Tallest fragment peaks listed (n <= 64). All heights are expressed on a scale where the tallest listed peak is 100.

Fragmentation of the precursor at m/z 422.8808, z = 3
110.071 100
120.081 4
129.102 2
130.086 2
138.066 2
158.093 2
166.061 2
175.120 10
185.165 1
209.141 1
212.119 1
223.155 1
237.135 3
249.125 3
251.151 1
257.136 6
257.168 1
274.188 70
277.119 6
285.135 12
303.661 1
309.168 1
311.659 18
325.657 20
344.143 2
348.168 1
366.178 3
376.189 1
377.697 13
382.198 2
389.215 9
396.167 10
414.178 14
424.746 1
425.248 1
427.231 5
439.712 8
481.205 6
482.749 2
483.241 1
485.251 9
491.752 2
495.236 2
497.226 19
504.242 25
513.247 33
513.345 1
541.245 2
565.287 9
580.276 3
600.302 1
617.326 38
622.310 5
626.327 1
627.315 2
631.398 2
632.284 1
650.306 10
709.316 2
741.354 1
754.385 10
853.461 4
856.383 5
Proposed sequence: HFEVHLDDVR
Certainty: 0.99
Modifications: none | Calculated mass: 1265.6153 Da | Bonds covered: 9 of 9 | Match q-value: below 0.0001 | Protein match: Malate dehydrogenase (mdh, Q6LZI3) | Residues: 162-171 | Residues whose order the peaks leave open: none
Ion assignments: 110.07 [Imm-H], 120.08 [Imm-F], 158.09 [y1-NH3], 175.12 [y1], 209.14 [internal-VH-CO], 223.16 [internal-HL-CO], 237.14 [internal-VH], 249.13 [internal-FE-CO], 251.15 [internal-HL], 274.19 [y2], 277.12 [internal-FE], 285.14 [b2], 309.17 [y5^2+], 325.66 [b5^2+], 344.14 [internal-LDD], 348.17 [internal-EVH-H2O], 366.18 [internal-EVH], 376.19 [internal-FEV], 377.70 [y6^2+], 382.20 [b6^2+], 389.22 [y3], 396.17 [b3-H2O], 414.18 [b3], 427.23 [y7^2+], 439.71 [b7^2+], 481.21 [internal-HLDD], 482.75 [y8-H2O^2+], 483.24 [y8-NH3^2+], 485.25 [a4], 491.75 [y8^2+], 495.24 [b4-H2O], 497.23 [b8^2+], 504.24 [y4], 513.25 [b4], 565.29 [y9^2+], 600.30 [y5-NH3], 617.33 [y5], 622.31 [a5], 650.31 [b5], 754.39 [y6], 853.46 [y7]

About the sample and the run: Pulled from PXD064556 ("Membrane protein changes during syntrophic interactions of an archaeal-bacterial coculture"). Organisms in this study: Nitratidesulfovibrio vulgaris str. Hildenborough and Methanococcus maripaludis S2. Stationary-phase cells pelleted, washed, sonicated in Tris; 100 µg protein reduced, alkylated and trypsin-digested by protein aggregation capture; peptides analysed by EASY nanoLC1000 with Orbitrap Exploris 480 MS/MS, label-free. The digesting enzyme was trypsin. Instrument used: Orbitrap Exploris 480. Fragmentation used: HCD.